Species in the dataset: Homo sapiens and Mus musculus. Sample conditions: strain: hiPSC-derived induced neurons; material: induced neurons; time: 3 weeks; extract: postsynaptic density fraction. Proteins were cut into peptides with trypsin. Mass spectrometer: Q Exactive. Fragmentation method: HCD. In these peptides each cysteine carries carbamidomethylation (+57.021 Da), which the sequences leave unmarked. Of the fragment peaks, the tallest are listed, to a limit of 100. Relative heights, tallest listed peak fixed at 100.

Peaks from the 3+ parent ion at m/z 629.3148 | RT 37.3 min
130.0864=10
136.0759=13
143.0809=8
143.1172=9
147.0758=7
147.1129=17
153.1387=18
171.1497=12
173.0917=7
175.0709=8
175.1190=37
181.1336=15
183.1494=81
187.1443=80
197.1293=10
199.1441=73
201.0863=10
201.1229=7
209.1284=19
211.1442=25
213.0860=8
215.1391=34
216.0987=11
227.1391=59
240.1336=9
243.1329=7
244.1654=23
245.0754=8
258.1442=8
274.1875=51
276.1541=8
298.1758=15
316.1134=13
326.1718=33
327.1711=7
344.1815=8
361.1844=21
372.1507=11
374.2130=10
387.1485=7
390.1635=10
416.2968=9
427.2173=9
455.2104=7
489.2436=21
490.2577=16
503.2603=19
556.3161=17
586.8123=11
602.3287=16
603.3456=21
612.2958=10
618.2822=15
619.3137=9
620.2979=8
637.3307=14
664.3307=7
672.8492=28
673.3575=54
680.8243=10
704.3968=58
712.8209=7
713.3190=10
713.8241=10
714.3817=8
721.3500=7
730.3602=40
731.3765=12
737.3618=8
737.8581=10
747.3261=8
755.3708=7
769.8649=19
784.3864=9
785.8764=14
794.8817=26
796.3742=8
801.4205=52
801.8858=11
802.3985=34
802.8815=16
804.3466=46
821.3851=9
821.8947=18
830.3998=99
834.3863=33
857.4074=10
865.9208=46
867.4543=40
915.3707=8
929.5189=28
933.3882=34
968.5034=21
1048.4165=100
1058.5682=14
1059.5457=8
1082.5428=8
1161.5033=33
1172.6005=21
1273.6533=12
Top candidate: [Acetyl]-LAAEDATNEKQALQGER (confidence 0.80)
Neutral mass: 1884.923 Da
Ion assignments: 175.1190 y1+ | 199.1441 a2+ | 209.1284 b2-H2O+ | 227.1391 b2+ | 298.1758 b3+ | 316.1134 internal AED | 361.1844 y3+ | 387.1485 internal AAED | 427.2173 b4+ | 489.2436 y4+ | 586.8123 y10++ | 602.3287 y5+ | 637.3307 y11++ | 664.3307 y12-NH3++ | 672.8492 y12++ | 673.3575 y6+ | 721.3500 y13-H2O++ | 730.3602 y13++ | 784.3864 y7-NH3+ | 785.8764 y14-H2O++ | 794.8817 y14++ | 801.4205 y7+ | 821.3851 y15-H2O++ | 821.8947 y15-NH3++ | 830.3998 y15++ | 857.4074 y16-NH3++ | 865.9208 y16++ | 929.5189 y8+ | 1058.5682 y9+ | 1172.6005 y10+ | 1273.6533 y11+